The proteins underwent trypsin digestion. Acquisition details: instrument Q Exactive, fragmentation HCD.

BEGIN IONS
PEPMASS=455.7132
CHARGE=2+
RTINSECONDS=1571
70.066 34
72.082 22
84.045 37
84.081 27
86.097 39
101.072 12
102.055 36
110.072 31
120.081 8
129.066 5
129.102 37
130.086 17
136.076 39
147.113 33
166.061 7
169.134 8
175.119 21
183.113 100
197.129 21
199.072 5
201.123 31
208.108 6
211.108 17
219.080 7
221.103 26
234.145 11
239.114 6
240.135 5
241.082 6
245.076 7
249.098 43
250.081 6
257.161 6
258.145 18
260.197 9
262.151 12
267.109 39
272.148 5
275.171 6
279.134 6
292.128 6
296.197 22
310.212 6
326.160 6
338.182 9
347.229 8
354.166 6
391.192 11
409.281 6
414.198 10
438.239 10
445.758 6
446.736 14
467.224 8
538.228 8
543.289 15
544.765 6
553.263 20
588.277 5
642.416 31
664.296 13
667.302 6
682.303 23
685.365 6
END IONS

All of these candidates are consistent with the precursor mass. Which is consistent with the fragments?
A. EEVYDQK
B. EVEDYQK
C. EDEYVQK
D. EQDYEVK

EVEDYQK, option B. Matched b and y fragment ions: 4 for A, 6 for B, 4 for C and 2 for D.

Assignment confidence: confident, 99%
Assigned peaks: 136.076 imm Y; 129.102 y1-H2O; 84.045 imm E-H2O; 102.055 a1; 147.113 y1; 201.123 a2; 84.081 imm K-NH3; 682.303 y5; 72.082 imm V; 553.263 y4; 258.145 y2-NH3; 130.086 y1-NH3; 211.108 b2-H2O; 664.296 y5-H2O; 101.072 imm Q; 391.192 y6²⁺; 438.239 y3; 275.171 y2; 257.161 y2-H2O